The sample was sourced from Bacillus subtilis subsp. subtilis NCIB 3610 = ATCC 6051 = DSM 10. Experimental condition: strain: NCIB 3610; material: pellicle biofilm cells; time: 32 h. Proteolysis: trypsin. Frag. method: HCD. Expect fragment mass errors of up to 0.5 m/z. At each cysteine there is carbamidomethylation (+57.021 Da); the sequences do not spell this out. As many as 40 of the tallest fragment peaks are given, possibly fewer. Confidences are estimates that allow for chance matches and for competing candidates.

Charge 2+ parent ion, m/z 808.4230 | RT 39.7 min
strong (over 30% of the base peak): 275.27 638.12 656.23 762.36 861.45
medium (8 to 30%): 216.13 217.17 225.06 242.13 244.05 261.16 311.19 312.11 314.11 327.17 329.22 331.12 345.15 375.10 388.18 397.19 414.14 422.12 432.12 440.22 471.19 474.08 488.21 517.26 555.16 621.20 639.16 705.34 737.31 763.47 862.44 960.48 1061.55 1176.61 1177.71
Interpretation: (pyro)-QLSQDTVVGGMEIKK
Reliability: 0.99
PTMs: cyclisation to pyroglutamate on the N-terminus
Formula: C69H118N18O24S
Calculated mass: 1614.8287 Da
Precursor mass error: +1.7 ppm
Bond coverage: 11 of 14
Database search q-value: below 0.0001
Protein: Pulcherriminic acid synthase (cypX, O34926)
Species: Bacillus subtilis
Observed mass: 1614.831 Da
Identified fragments:
275.27 → y2
388.18 → y3
517.26 → y4
705.34 → y6
762.36 → y7
861.45 → y8
960.48 → y9
1061.55 → y10
1176.61 → y11
225.06 → b2
312.11 → b3
440.22 → b4
555.16 → b5
656.23 → b6
422.12 → b4-H2O
638.12 → b6-H2O
737.31 → b7-H2O
763.47 → y7 isotope
862.44 → y8 isotope
1177.71 → y11 isotope